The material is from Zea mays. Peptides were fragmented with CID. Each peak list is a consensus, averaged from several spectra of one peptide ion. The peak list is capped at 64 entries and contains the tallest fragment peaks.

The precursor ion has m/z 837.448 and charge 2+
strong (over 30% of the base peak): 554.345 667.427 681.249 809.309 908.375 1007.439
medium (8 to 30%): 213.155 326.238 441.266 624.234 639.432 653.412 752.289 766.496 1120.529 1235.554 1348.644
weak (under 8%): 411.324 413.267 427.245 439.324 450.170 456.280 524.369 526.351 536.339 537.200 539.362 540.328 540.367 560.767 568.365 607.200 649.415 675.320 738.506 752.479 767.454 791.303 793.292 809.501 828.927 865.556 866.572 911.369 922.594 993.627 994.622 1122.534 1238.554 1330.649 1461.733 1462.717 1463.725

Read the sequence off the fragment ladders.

The precursor's neutral mass is 1672.881 Da, given m/z 837.448 and charge 2+.

Reading the y ions from the C-terminus, with water plus a proton (19.018) as the start:
y? 450.170: +431.152 = a gap, left open
y? 537.200: +87.030 = S
y? 624.234: +87.034 = S
y? 681.249: +57.015 = G
y? 752.289: +71.040 = A
y? 809.309: +57.020 = G
y? 908.375: +99.066 = V
y? 1007.439: +99.064 = V
y? 1120.529: +113.090 = L/I
y? 1235.554: +115.025 = D
y? 1348.644: +113.090 = L/I
y? 1461.733: +113.089 = L/I
The last y ion falls 212.16 short of MH+, which corresponds to possibly L/I + V

With a proton (1.007) as the starting point, the b ladder from the N-terminus reads:
b2 213.155: +212.148 = possibly L/I + V
b3 326.238: +113.083 = L/I
b4 439.324: +113.086 = L/I
b5 554.345: +115.021 = D
b6 667.427: +113.082 = L/I
b7 766.496: +99.069 = V
b8 865.556: +99.060 = V
b9 922.594: +57.038 = G
b10 993.627: +71.033 = A

Sequence with mass gaps: [212.148 Da]LLDLVVGAGSS[431.152 Da]. Any L could be I.

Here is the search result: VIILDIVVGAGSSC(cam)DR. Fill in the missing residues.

212.148: VI, 212.152 by calculation
431.152: C(cam)DR, 431.159 by calculation
Peptide mass: 1672.882 Da (calculated).

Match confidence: confident, 99%
Peaks accounted for:
* 213.155 = b2
* 326.238 = b3
* 411.324 = a4
* 427.245 = internal DIVV
* 439.324 = b4
* 441.266 = internal LDIV
* 450.170 = y3
* 526.351 = a5
* 536.339 = b5-H2O
* 537.200 = y4
* 554.345 = b5
* 560.767 = y11++
* 607.200 = y5-NH3
* 624.234 = y5
* 639.432 = a6
* 649.415 = b6-H2O
* 667.427 = b6
* 681.249 = y6
* 738.506 = a7
* 752.289 = y7
* 766.496 = b7
* 791.303 = y8-H2O
* 809.309 = y8
* 828.927 = p-NH3++
* 865.556 = b8
* 866.572 = b8 M+1
* 908.375 = y9
* 922.594 = b9
* 993.627 = b10
* 1007.439 = y10
* 1120.529 = y11
* 1235.554 = y12
* 1330.649 = y13-H2O
* 1348.644 = y13
* 1461.733 = y14
* 1462.717 = y14 M+1